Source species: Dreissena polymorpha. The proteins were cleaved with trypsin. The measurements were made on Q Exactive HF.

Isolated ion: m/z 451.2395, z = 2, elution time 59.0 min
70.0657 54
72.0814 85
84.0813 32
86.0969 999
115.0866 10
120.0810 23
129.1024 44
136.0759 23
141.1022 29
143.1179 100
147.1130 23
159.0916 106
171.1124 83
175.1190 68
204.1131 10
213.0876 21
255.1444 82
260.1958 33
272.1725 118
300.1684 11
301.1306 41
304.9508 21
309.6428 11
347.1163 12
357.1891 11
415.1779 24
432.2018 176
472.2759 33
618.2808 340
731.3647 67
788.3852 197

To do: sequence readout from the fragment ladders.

For precursor m/z 451.2395 and charge 2+: neutral mass 900.464 Da.

y-ion series, C-terminus onward, starting at 19.018 (water plus a proton):
y1 175.1190: +156.1012 = R
y2 272.1725: +97.0535 = P
y3 432.2018: +160.0293 = C(+57.02)
y4 618.2808: +186.0790 = W
y5 731.3647: +113.0839 = L/I
y6 788.3852: +57.0205 = G
Beyond the last y ion, up to the whole peptide (MH+): 113.09 = L/I

Peptide matched to the spectrum: LGLWC[Carbamidomethyl]PR, computed mass 900.464 Da. Note that the steps do not separate L from I.

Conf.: high, 99%
Fragment ions: 70.0657: Imm-P | 86.0969: Imm-L/I | 143.1179: a2 | 159.0916: Imm-W | 171.1124: b2 | 175.1190: y1 | 255.1444: y2-NH3 | 272.1725: y2 | 300.1684: int(LW) | 301.1306: y4-NH3++ | 309.6428: y4++ | 347.1163: int(WC[Carbamidomethyl]) | 357.1891: int(GLW) | 415.1779: y3-NH3 | 432.2018: y3 | 618.2808: y4 | 731.3647: y5 | 788.3852: y6